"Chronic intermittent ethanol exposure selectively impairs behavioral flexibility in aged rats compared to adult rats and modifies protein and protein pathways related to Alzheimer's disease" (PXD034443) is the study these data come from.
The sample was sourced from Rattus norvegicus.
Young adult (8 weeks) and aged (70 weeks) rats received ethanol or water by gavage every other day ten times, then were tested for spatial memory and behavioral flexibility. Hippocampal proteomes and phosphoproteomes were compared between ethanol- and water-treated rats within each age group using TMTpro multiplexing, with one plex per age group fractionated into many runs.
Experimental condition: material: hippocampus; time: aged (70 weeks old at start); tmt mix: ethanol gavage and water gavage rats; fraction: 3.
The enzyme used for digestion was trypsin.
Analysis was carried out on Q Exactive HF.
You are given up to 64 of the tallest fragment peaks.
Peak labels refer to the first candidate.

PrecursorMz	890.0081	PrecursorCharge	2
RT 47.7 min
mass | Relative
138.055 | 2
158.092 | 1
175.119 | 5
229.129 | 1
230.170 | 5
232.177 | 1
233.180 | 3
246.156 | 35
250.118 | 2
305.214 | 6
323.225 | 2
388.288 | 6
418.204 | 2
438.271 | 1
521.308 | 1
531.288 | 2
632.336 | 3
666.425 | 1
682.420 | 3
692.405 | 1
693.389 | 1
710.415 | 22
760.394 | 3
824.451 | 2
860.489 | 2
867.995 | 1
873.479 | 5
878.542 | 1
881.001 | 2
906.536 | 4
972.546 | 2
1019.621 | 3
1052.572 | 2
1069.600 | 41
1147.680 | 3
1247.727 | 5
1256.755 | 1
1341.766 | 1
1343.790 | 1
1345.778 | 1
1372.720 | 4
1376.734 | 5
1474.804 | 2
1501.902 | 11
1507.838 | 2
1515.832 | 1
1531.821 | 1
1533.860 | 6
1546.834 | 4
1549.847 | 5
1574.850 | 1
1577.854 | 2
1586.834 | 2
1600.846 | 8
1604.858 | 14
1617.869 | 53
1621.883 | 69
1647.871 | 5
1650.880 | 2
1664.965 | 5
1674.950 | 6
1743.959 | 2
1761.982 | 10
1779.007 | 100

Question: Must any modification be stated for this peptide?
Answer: Yes, the following: a TMTpro tag on K3.

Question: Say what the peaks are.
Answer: 1779.007 -> p, 1069.600 -> y10, 246.156 -> y2, 710.415 -> b3, 1501.902 -> y11, 305.214 -> tag ion, 1533.860 -> b11, 1664.965 -> y12, 175.119 -> y1, 873.479 -> y8, 906.536 -> b5, 760.394 -> y7, 1019.621 -> b6, 682.420 -> a3, 1147.680 -> b7, 632.336 -> y6, 250.118 -> a2, 1052.572 -> y10-NH3, 418.204 -> y4, 881.001 -> p-H2O^2, 972.546 -> y9, 531.288 -> y5, 878.542 -> a5, 1343.790 -> b9-H2O, 692.405 -> b3-H2O, 438.271 -> internal PVLQ, 693.389 -> b3-NH3, 229.129 -> y2-NH3, 158.092 -> y1-NH3

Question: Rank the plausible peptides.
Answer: NYK[+304.2071]PVLQTIGDAR [almost certain]